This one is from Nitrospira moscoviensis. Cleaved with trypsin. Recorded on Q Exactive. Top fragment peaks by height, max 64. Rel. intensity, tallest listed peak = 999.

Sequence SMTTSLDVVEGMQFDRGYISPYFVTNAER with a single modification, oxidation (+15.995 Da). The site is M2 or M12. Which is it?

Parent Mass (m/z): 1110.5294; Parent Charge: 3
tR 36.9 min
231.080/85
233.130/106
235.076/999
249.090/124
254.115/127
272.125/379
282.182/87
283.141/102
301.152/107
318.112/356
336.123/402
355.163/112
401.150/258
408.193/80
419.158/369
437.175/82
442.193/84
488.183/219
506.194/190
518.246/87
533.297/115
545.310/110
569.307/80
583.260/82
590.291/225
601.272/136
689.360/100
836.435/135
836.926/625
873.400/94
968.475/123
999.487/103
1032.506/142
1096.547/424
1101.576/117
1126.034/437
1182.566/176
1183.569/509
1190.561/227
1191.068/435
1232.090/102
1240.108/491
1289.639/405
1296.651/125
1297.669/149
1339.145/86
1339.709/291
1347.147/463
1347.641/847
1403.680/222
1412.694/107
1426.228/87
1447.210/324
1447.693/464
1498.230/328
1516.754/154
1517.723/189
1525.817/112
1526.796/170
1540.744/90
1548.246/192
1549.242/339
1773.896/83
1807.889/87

Modification at M2 explains b(2) at 235.076, y(21)++ at 1240.108 and y(23)++ at 1347.147; modification at M12 does not. The answer is M2, corresponding to SM(ox)TTSLDVVEGMQFDRGYISPYFVTNAER.

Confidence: fairly confident
Assignments: 235.08 = b(2), 1347.64 = y(23)++ isotope, 836.93 = y(14)++, 1183.57 = y(10), 1240.11 = y(21)++, 1347.15 = y(23)++, 1126.03 = y(19)++, 1191.07 = y(20)++ isotope, 1096.55 = y(9), 1289.64 = y(22)++, 336.12 = b(3), 272.13 = b(3)-CH4SO, 419.16 = b(4)-H2O, 318.11 = b(3)-H2O, 1447.21 = y(25)++, 1190.56 = y(20)++, 590.29 = y(5), 1403.68 = y(24)++, 1548.25 = y(27)++, 506.19 = b(5)-H2O, 1516.75 = y(13), 1032.51 = y(27)+++, 836.44 = y(7), 1296.65 = y(11), 249.09 = M(ox)T internal, 999.49 = y(8), 689.36 = y(6), 231.08 = M(ox)T-H2O internal, 437.18 = b(4), 408.19 = PYF internal